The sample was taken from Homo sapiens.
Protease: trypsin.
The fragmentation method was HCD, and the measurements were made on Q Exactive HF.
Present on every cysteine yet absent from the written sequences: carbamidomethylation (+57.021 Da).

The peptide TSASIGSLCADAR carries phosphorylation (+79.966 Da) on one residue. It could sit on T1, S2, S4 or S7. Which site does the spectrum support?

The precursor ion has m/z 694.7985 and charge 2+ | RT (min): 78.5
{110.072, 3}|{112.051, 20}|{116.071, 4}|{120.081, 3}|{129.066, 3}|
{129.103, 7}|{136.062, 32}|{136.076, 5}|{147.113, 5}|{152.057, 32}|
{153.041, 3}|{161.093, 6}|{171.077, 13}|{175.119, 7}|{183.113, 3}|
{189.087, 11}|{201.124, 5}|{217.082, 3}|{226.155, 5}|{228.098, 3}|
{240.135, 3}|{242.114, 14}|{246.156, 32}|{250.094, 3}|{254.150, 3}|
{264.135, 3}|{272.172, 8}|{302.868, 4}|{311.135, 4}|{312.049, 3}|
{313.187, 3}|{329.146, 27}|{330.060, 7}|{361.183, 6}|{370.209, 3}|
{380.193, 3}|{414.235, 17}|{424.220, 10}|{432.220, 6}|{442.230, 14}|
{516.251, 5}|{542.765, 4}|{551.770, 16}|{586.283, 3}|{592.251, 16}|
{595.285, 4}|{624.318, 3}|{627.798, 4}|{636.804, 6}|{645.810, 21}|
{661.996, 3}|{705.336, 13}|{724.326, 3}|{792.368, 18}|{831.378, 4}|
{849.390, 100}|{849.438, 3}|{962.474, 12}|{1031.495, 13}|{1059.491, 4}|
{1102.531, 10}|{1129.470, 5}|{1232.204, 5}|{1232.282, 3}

TSAS[+79.9663]IGSLCADAR, with S4 as the site. It is S4, and not S2, that fits b_2 at 189.087 and y_10 at 1129.470. Putting the modification on S4 matches b_2 at 189.087 and y_10 at 1129.470; putting it on T1 does not. S4 accounts for y_7 at 792.368, y_8 at 849.390 and y_9 at 962.474, which S7 cannot do.

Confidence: 99%
Fragment assignments:
- 161.093: a_2
- 171.077: b_2-18
- 175.119: y_1
- 183.113: internal-SL-18
- 189.087: b_2
- 201.124: internal-SL
- 242.114: b_3-18
- 246.156: y_2
- 329.146: b_4-98
- 361.183: y_3
- 432.220: y_4
- 442.230: b_5-98
- 516.251: y_10-98(2+)
- 551.770: y_11-98(2+)
- 586.283: b_7-98
- 592.251: y_5
- 595.285: y_12-98(2+)
- 645.810: p-98(2+)
- 705.336: y_6
- 792.368: y_7
- 831.378: y_8-18
- 849.390: y_8
- 962.474: y_9
- 1031.495: y_10-98
- 1102.531: y_11-98
- 1129.470: y_10